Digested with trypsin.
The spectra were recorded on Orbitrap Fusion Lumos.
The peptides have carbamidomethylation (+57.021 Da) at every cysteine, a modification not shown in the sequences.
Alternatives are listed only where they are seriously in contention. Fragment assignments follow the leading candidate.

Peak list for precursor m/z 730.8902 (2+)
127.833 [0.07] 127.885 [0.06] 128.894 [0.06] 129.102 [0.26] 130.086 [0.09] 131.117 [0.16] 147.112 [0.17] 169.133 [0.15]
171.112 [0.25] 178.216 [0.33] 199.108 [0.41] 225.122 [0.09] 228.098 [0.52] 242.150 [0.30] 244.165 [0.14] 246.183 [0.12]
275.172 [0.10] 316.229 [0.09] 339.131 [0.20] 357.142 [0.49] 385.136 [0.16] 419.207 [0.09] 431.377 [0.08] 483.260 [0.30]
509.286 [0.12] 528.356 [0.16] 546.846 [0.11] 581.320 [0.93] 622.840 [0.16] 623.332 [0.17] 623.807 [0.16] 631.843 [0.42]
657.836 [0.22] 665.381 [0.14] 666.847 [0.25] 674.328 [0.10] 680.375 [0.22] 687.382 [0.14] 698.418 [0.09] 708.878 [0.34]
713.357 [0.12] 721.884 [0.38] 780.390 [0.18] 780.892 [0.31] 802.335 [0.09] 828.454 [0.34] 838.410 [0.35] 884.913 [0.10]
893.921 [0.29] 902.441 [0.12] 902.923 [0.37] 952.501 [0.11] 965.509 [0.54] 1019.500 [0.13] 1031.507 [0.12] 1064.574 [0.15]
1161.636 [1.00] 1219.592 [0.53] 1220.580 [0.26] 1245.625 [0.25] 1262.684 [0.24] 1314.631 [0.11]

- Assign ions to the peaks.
  y1 = 147.112; y3 = 275.172; y5 = 509.286; y6 = 665.381; y7 = 828.454; y8 = 965.509; y8++ = 483.260; y9 = 1064.574; y10 = 1161.636; y10++ = 581.320; y11 = 1262.684; y11++ = 631.843; y12++ = 680.375; b2 = 199.108; b8 = 952.501; b12++ = 657.836; y1-H2O = 129.102; y1-NH3 = 130.086; y11-NH3 = 1245.625; y11-H2O++ = 622.840; y11-NH3++ = 623.332; a2 = 171.112; precursor-H2O++ = 721.884

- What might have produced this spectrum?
  TPTPVHYRPHGAK (prob. 99%)